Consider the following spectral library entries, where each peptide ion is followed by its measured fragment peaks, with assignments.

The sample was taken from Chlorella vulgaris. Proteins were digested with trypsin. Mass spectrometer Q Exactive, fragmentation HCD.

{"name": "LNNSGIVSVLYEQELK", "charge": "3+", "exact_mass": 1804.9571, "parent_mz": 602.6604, "mz_array": [101.071, 102.055, 120.081, 129.102, 130.065, 130.086, 136.076, 143.118, 147.112, 159.091, 159.112, 169.097, 175.119, 183.149, 184.073, 185.165, 187.107, 199.180, 211.144, 228.133, 240.097, 244.165, 249.160, 251.067, 258.108, 260.197, 272.175, 300.170, 315.201, 383.192, 397.223, 454.231, 465.864, 469.204, 486.233, 500.271, 510.310, 512.208, 513.214, 517.304, 520.215, 520.721, 521.214, 522.221, 550.210, 565.242, 582.292, 594.245, 596.279, 599.318, 646.340, 654.282, 697.387, 767.403, 771.367, 773.371, 791.358, 793.375, 809.403, 810.389, 922.488, 996.549, 1109.610, 1110.636], "intensity_array": [7, 8, 21, 17, 8, 6, 29, 6, 13, 21, 5, 6, 6, 38, 31, 5, 5, 4, 28, 8, 6, 9, 5, 28, 7, 7, 4, 5, 7, 6, 23, 10, 4, 6, 5, 4, 8, 4, 7, 5, 6, 7, 62, 100, 5, 7, 5, 5, 5, 5, 11, 6, 50, 5, 5, 4, 7, 10, 29, 11, 15, 18, 5, 5], "annotation": ["Imm-Q", "Imm-E", "", "y1-18", "", "y1-17", "Imm-Y", "", "y1", "", "", "", "", "", "", "", "", "", "", "b2", "", "", "", "", "", "y2", "", "", "", "", "", "", "", "b5-17", "b5", "y4-17", "", "", "", "y4", "", "", "", "", "", "", "b6-17", "", "", "b6", "y5", "", "", "b8-18", "", "", "", "", "y6", "", "y7", "", "", ""]}
Confidence in the match: 99%